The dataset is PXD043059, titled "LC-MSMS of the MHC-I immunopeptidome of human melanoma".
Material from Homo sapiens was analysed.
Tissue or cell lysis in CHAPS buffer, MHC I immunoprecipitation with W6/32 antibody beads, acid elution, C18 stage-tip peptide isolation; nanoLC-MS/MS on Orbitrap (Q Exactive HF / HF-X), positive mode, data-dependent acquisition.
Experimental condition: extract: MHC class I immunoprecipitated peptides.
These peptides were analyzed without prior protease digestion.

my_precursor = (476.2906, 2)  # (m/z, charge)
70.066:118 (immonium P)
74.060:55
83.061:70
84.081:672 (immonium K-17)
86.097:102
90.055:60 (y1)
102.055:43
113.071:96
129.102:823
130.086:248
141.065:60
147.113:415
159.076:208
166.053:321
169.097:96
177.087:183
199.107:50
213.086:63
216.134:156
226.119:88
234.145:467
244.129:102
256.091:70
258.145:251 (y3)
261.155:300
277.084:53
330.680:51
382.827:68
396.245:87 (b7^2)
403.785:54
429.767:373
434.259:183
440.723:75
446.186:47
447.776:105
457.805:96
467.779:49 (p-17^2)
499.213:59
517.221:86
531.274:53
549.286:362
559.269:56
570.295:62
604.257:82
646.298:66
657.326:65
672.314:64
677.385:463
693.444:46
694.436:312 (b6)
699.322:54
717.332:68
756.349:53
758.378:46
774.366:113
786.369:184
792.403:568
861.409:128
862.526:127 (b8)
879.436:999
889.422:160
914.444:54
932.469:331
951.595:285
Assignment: KPRSPKPAA [fairly confident]
Modified residues: none
Molecular formula: C42H74N14O11
Theoretical neutral mass: 950.5661 Da
Mass error: +0.5 ppm
Matched intensity: 15%
Cleavages seen: 3 of 8
Protein: Transforming growth factor beta-1-induced transcript 1 protein (TGFB1I1, O43294)
Residues: 65-73
Observed mass: 950.567 Da
Stretches of unproven order: K1-K6
Probably co-isolated: ASDKDSLSK, charge 2, m/z 475.74; its peaks: y1 147.11, b2 159.08, y2 234.15, y4 434.26, y5 549.29, b6 604.26, y6 677.39